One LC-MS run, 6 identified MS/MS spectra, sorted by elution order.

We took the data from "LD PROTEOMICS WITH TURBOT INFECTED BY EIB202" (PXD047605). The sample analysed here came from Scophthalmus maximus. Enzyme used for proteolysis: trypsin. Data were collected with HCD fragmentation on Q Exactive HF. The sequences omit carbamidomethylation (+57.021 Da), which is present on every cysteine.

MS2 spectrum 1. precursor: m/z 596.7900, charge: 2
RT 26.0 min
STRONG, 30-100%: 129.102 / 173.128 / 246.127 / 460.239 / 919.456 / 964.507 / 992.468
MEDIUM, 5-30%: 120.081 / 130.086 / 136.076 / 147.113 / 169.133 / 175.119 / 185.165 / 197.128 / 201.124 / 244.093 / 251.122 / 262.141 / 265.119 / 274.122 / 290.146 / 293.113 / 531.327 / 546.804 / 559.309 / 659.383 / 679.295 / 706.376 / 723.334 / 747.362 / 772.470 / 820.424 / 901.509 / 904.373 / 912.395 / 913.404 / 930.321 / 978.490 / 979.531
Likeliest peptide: SLGDNFVPSEK 90%
Peak labels: imm. F = 120.08; y1-H2O = 129.10; y1-NH3 = 130.09; y1 = 147.11; internal-VP-CO = 169.13; a2 = 173.13; internal-VP = 197.13; b2 = 201.12; y4 = 460.24; y5 = 559.31; y6 = 706.38; y7 = 820.42; y9 = 992.47

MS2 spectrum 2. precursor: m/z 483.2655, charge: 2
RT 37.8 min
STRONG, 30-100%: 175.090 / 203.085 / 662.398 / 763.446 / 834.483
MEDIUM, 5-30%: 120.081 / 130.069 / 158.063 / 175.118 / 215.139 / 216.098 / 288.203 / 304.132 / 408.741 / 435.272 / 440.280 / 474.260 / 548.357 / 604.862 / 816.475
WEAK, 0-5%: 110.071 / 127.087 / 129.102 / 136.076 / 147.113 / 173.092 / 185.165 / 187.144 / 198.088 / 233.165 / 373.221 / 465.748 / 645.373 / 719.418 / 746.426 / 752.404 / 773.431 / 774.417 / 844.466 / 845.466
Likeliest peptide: MATNLFIR 99%
Peak labels: imm. F = 120.08; internal-AT = 173.09; a2 = 175.09; y1 = 175.12; internal-TN-H2O = 198.09; b2 = 203.09; internal-TN = 216.10; y2 = 288.20; b3 = 304.13; y6-H2O++ = 373.22; y7-H2O++ = 408.74; y3 = 435.27; prec-H2O++ = 474.26; y4 = 548.36; y5-NH3 = 645.37; y5 = 662.40; y6-NH3 = 746.43; y6 = 763.45; y7-H2O = 816.48; y7 = 834.48

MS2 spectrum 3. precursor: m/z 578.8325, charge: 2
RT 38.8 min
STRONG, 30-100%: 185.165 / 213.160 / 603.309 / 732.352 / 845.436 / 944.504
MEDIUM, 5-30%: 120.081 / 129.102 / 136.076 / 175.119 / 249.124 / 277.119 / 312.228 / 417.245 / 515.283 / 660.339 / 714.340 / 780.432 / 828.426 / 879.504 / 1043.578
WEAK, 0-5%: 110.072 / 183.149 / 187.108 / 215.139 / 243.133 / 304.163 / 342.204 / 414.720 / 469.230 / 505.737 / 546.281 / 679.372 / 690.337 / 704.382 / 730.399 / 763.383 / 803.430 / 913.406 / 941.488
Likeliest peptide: LVVLEGELER 99%
Peak labels: y1 = 175.12; a2 = 185.17; b2 = 213.16; internal-LE-CO = 215.14; internal-LE = 243.13; y2 = 304.16; b3 = 312.23; internal-VLE = 342.20; y3 = 417.25; y5 = 603.31; y6-H2O = 714.34; y6 = 732.35; y7 = 845.44; y8 = 944.50; y9 = 1043.58

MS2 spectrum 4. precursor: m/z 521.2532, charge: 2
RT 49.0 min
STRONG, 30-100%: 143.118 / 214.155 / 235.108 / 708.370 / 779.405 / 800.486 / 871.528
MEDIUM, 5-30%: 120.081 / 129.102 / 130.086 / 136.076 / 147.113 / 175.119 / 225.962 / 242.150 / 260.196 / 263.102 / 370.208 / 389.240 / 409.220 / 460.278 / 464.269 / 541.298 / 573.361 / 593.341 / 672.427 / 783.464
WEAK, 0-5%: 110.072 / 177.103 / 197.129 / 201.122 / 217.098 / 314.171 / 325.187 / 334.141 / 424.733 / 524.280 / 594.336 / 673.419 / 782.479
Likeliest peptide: DFADAISFR 99%
Peak labels: imm. F = 120.08; y1 = 175.12; a2 = 235.11; b2 = 263.10; b3 = 334.14; y3 = 409.22; y5 = 593.34; y6 = 708.37; y7 = 779.41

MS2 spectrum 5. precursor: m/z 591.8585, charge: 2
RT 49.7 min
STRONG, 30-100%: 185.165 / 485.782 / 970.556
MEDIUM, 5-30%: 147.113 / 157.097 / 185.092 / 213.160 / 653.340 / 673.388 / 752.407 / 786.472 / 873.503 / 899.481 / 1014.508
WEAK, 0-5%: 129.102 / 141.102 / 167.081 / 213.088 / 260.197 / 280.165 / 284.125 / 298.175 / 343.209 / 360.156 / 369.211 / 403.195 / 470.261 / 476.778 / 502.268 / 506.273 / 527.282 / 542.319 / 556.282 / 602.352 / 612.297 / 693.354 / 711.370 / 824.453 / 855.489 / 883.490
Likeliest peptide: VLPSIANEVLK 99%
Peak labels: y1-H2O = 129.10; y1 = 147.11; internal-PS-CO = 157.10; internal-PS-H2O = 167.08; internal-PS = 185.09; a2 = 185.17; b2 = 213.16; y2 = 260.20; internal-LPS-H2O = 280.17; internal-LPS = 298.18; internal-PSIA = 369.21; y9-H2O++ = 476.78; y9++ = 485.78; y10++ = 542.32; y5 = 602.35; internal-PSIANE = 612.30; y6 = 673.39; y7 = 786.47; b8 = 824.45; y8-H2O = 855.49; y8 = 873.50; y9 = 970.56
Probable co-eluting peptide: APDFVFYAPR [z=2] - b3 = 284.13; y3 = 343.21; y4 = 506.27; y5 = 653.34; y6 = 752.41; y7 = 899.48; y8 = 1014.51

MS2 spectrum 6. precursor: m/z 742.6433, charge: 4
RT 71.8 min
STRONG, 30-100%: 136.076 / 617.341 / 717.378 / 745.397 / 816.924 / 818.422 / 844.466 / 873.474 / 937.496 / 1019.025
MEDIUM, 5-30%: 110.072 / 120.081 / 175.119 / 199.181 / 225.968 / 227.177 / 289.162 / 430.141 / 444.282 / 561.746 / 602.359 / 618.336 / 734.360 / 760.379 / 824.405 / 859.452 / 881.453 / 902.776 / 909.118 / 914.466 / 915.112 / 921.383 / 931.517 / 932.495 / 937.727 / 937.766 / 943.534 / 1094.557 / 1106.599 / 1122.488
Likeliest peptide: ILETDHFALVVHEQIQYLTDGTPSLK 90%
Peak labels: imm. H = 110.07; imm. F = 120.08; imm. Y = 136.08; a2 = 199.18; b2 = 227.18; y4 = 444.28; y6 = 602.36; y7 = 717.38; b14++ = 816.92; y8 = 818.42; b15++ = 873.47; y24+++ = 914.47; y9 = 931.52; b16++ = 937.50; b17++ = 1019.03; y10 = 1094.56
Probable co-eluting peptide: ECTGLVDSLM(ox)YVVQSQINR [z=3] - y1 = 175.12; y2 = 289.16; y5 = 617.34; y6 = 745.40; y7 = 844.47; y8 = 943.53; y9 = 1106.60; b10 = 1122.49